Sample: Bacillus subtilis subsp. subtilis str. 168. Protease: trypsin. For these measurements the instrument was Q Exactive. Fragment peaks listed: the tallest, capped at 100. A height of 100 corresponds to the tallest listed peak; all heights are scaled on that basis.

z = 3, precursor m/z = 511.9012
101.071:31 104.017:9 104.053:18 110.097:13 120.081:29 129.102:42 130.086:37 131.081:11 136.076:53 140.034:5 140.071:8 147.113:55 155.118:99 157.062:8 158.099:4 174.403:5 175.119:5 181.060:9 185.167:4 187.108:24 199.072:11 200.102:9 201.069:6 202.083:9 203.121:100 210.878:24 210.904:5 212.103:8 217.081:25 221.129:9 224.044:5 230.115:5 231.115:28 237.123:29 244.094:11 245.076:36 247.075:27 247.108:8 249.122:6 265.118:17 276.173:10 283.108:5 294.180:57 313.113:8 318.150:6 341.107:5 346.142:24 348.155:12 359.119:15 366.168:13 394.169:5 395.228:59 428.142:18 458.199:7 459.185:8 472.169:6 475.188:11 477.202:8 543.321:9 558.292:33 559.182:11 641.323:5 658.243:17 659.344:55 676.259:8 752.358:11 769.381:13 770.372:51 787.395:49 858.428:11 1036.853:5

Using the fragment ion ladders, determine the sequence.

Precursor record: m/z 511.9012 | charge 3+ | neutral mass 1532.682 Da.

From the C-terminus, the y series, with water plus one proton (19.018) as its origin:
y1 147.113: +128.095 = K
y2 294.180: +147.067 = F
y3 395.228: +101.048 = T
y4 558.292: +163.064 = Y
y5 659.344: +101.052 = T
y6 787.395: +128.051 = Q
y7 858.428: +71.033 = A
Beyond the last y ion, up to the whole peptide (MH+): 675.26 = an unresolved gap

b series read N-terminus first; origin at a proton (1.007):
b2 231.115: +230.108 = a gap that fits E + T, or M + V (order open)
b3 346.142: +115.027 = D
b4 475.188: +129.046 = E
b6 676.259: +201.071 = a gap that fits N + S (order open)

These singly charged ions give only part of the sequence: (230.108 Da)DE(201.071 Da)AQTYTFK.

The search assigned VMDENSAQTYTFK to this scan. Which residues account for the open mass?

Gap 230.108 -> VM (230.109)
Gap 201.071 -> NS (201.075)
Whole peptide: calculated 1532.682 Da, measured 1532.682.

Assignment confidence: 0.99
Peaks accounted for: y1+ at 147.113, y2+ at 294.180, y3+ at 395.228, y4+ at 558.292, y5+ at 659.344, y6+ at 787.395, y7+ at 858.428, b2+ at 231.115, b3+ at 346.142, b4+ at 475.188, b6+ at 676.259, y1-H2O+ at 129.102, y1-NH3+ at 130.086, y5-H2O+ at 641.323, y6-H2O+ at 769.381, y6-NH3+ at 770.372, b6-H2O+ at 658.243, a2+ at 203.121, a3+ at 318.150, internal AQ at 200.102, internal NS at 202.083, internal QT-H2O at 212.103, internal DE-CO at 217.081, internal TF-CO at 221.129, internal QT at 230.115, internal TY-CO at 237.123, internal EN at 244.094, internal DE at 245.076, internal MD at 247.075, internal TY-H2O at 247.108, internal TF at 249.122, internal TY at 265.118, internal DEN-H2O at 341.107, internal TYT-H2O at 348.155, internal DEN at 359.119, internal TYT at 366.168, imm. Q at 101.071, imm. M at 104.053, imm. F at 120.081, imm. Y at 136.076